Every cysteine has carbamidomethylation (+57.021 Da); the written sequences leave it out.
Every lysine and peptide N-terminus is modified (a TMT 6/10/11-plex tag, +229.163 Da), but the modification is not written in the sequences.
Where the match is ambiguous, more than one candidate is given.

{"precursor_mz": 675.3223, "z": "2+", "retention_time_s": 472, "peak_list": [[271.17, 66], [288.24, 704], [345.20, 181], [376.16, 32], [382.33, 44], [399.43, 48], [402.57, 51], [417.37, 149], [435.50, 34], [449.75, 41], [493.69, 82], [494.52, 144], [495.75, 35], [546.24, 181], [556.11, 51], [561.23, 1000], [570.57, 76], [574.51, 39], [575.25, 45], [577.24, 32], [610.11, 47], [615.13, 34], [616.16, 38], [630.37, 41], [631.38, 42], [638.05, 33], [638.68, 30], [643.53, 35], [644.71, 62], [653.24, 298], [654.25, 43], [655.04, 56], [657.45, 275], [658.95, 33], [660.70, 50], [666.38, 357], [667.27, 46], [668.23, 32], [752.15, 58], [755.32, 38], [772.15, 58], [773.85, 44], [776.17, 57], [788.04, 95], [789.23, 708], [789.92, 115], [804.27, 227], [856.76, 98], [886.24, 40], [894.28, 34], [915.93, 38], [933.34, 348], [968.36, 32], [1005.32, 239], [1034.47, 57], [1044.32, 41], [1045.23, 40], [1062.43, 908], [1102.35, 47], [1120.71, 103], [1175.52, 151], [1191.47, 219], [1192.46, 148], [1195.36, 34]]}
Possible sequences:
  DTDNEEEIR (confidence 0.99)
Precursor mass error: -0.7 ppm
Share of listed intensity explained: 61%
Backbone bonds with an ion: 6 of 8
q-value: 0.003
Protein: Calmodulin-like protein 3 (CALML3, P27482)
Order taken from the database: T2-D3, N4-E5
Peak assignments:
| m/z | ion |
|---|---|
| 288.24 | y2 |
| 417.37 | y3 |
| 546.24 | y4 |
| 789.23 | y6 |
| 1005.32 | y8 |
| 345.20 | b1 |
| 561.23 | b3 |
| 804.27 | b5 |
| 933.34 | b6 |
| 1062.43 | b7 |
| 1175.52 | b8 |
| 271.17 | y2-NH3 |
| 1044.32 | b7-H2O |
| 666.38 | precursor-H2O^2+ |

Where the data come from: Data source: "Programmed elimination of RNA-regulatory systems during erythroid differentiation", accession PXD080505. Species listed for the study: Homo sapiens and Mus musculus. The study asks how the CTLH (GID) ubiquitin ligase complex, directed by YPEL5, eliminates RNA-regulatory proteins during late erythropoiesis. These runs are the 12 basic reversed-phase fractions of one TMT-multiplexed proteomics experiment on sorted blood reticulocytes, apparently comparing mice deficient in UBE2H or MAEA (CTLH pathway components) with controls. Conditions of this sample: material: sorted blood reticulocytes; method: TMT multiplexed, SPS-MS3 with FAIMS; fraction: BPRP fraction 01. Protease: trypsin. Fragment ions were generated by CID. Fragment m/z values are accurate only to about 0.5.